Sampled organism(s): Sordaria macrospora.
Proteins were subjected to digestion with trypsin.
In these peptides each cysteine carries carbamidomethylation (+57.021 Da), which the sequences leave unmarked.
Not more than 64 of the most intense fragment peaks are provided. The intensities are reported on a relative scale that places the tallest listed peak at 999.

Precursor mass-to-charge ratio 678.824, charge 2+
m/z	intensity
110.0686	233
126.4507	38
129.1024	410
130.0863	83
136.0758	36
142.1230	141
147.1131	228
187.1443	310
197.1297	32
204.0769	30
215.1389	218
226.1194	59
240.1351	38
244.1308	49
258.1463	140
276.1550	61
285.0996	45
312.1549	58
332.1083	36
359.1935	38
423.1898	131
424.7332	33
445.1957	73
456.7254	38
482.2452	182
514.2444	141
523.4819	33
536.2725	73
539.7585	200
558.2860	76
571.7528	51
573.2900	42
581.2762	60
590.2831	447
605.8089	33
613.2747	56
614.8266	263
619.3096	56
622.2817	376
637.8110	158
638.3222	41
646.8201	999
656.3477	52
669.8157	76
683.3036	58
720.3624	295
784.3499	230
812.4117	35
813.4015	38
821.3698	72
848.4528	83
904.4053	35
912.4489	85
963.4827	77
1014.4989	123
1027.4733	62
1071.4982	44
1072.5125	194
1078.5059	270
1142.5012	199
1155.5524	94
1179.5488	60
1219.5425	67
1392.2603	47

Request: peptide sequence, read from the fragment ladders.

Precursor m/z 678.824 at 2+ works out to 1355.633 Da neutral mass.

Starting from water plus a proton (19.018), the y series reads from the C-terminus:
y1 147.1131: +128.0953 = K
y2 276.1550: +129.0419 = E
y3 423.1898: +147.0348 = M(+15.99)
y4 536.2725: +113.0827 = L/I
y5 683.3036: +147.0311 = M(+15.99)
y6 784.3499: +101.0463 = T
y7 912.4489: +128.0990 = K
y8 1027.4733: +115.0244 = D
y9 1142.5012: +115.0279 = D
Subtract the last y ion from the whole peptide (MH+): 214.14 = a gap consistent with L/I + T

The b ions, taken from the N-terminus, build up from a proton (1.007):
b2 215.1389: +214.1316 = a gap consistent with L/I + T
b4 445.1957: +230.0568 = a gap consistent with D + D
b5 573.2900: +128.0943 = K
b7 821.3698: +248.0798 = a gap consistent with M(+15.99) + T

From these steps alone: (214.1316 Da)DDKTM(+15.99)LM(+15.99)EK. L is written for L/I.

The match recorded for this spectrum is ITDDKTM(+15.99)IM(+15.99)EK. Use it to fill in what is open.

214.1316 = IT (calculated 214.132)
Total: 1355.631 Da calculated, 1355.633 Da from the precursor.

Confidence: 0.99
Identified fragments: y1-H2O = 129.1024, y1-NH3 = 130.0863, y1 = 147.1131, a2 = 187.1443, b2-H2O = 197.1297, b2 = 215.1389, y2-H2O = 258.1463, y2 = 276.1550, b3-H2O = 312.1549, internal-TDD = 332.1083, y3-CH4SO = 359.1935, y3 = 423.1898, y7-CH4SO^2 = 424.7332, b4 = 445.1957, y7^2 = 456.7254, y8-CH4SO^2 = 482.2452, y8^2 = 514.2444, y4 = 536.2725, y9-CH4SO^2 = 539.7585, y9^2 = 571.7528, b5 = 573.2900, y10-CH4SO^2 = 590.2831, y10-H2O^2 = 613.2747, y5-CH4SO = 619.3096, y10^2 = 622.2817, parent-CH4SO^2 = 646.8201, parent-H2O^2 = 669.8157, y5 = 683.3036, y6-CH4SO = 720.3624, y6 = 784.3499, b7 = 821.3698, y7-CH4SO = 848.4528, y7 = 912.4489, y8-CH4SO = 963.4827, y8 = 1027.4733, y9-CH4SO = 1078.5059, y9 = 1142.5012, y10-CH4SO = 1179.5488